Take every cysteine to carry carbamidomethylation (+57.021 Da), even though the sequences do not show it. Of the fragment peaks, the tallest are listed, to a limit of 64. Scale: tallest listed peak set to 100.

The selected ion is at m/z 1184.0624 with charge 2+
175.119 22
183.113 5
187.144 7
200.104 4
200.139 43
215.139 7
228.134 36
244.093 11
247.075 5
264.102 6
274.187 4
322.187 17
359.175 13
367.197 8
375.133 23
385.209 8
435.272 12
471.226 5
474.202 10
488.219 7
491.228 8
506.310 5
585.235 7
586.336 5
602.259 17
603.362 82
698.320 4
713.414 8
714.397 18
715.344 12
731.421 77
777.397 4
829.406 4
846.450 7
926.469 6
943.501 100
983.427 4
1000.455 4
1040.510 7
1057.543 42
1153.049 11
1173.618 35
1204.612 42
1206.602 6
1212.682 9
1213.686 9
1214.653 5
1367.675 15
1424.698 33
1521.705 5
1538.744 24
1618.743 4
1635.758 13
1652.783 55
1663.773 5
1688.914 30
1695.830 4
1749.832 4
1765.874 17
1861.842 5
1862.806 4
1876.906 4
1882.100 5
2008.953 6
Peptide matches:
1. NIMDQINNGYFNPDQPALFR - near certain, 99%
Mass error: -0.5 ppm; Explained intensity: 79%; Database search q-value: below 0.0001; Taxon: Dreissena polymorpha; Measured neutral mass: 2366.110 Da; Order not shown by the fragments: N1-I2
Peaks accounted for: 175.119 [y_1]; 322.187 [y_2]; 435.272 [y_3]; 506.310 [y_4]; 603.362 [y_5]; 731.421 [y_6]; 846.450 [y_7]; 943.501 [y_8]; 1057.543 [y_9]; 1204.612 [y_10]; 1367.675 [y_11]; 1424.698 [y_12]; 1538.744 [y_13]; 1652.783 [y_14]; 1765.874 [y_15]; 2008.953 [y_17]; 228.134 [b_2]; 359.175 [b_3]; 474.202 [b_4]; 602.259 [b_5]; 715.344 [b_6]; 1000.455 [b_9]; 586.336 [y_5-NH3]; 714.397 [y_6-NH3]; 926.469 [y_8-NH3]; 1040.510 [y_9-NH3]; 1635.758 [y_14-NH3]; 1876.906 [y_16-NH3]; 585.235 [b_5-NH3]; 698.320 [b_6-NH3]; 983.427 [b_9-NH3]; 200.139 [a_2]; 244.093 [int(DQ)]; 247.075 [int(MD)]; 375.133 [int(MDQ)]; 488.219 [int(IMDQ)]

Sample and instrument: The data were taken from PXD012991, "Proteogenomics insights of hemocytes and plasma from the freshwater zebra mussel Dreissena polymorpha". The sample under study is from Dreissena polymorpha. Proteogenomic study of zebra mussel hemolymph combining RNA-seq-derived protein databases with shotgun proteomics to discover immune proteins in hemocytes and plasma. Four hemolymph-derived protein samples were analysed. Digestion was done with trypsin. Instrument for these spectra: Q Exactive.